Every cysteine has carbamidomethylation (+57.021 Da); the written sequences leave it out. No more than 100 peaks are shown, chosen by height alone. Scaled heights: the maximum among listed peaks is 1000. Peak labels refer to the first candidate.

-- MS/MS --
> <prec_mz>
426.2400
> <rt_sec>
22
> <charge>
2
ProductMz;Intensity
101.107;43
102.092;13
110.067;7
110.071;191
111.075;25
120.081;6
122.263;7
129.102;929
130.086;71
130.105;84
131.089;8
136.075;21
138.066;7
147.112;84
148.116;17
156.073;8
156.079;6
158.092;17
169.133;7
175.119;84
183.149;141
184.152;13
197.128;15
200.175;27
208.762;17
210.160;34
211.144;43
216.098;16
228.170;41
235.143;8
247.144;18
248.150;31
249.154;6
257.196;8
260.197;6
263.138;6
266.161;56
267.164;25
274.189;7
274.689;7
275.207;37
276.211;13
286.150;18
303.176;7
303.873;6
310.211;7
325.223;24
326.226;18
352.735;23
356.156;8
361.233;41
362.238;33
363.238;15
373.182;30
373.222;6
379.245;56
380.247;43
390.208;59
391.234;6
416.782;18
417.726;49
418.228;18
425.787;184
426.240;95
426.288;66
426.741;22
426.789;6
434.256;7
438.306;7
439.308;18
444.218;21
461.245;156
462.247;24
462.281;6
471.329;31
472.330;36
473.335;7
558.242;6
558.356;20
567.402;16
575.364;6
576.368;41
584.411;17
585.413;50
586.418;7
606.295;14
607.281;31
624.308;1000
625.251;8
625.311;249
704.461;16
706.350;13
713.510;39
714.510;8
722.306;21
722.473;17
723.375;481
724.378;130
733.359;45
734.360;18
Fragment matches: 175.119: y1, 303.176: y2, 390.208: y3, 461.245: y4, 624.308: y5, 723.375: y6, 228.170: b2, 391.234: b3, 158.092: y1-NH3, 286.150: y2-NH3, 373.182: y3-NH3, 444.218: y4-NH3, 606.295: y5-H2O, 607.281: y5-NH3, 706.350: y6-NH3, 210.160: b2-H2O, 211.144: b2-NH3, 373.222: b3-H2O, 101.107: a1, 200.175: a2, 417.726: prec-NH3++, 426.240: prec++, 216.098: int SQ, 235.143: int VY-CO, 263.138: int VY, 136.075: imm. Y, 418.228: prec-NH3++ 13C, 426.741: prec++ 13C, 462.247: y4 13C, 625.311: y5 13C, 724.378: y6 13C
Proposed sequence: KVYASQR - near certain, 99%
Molecular formula: C37H62N12O11
Explained intensity: 49%
Residues whose order the peaks leave open: none

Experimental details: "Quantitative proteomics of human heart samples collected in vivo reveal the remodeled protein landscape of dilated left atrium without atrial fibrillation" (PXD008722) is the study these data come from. In terms of species, the sample is from Homo sapiens. Digestion of the proteins employed trypsin. Spectra from Q Exactive, fragmentation method HCD.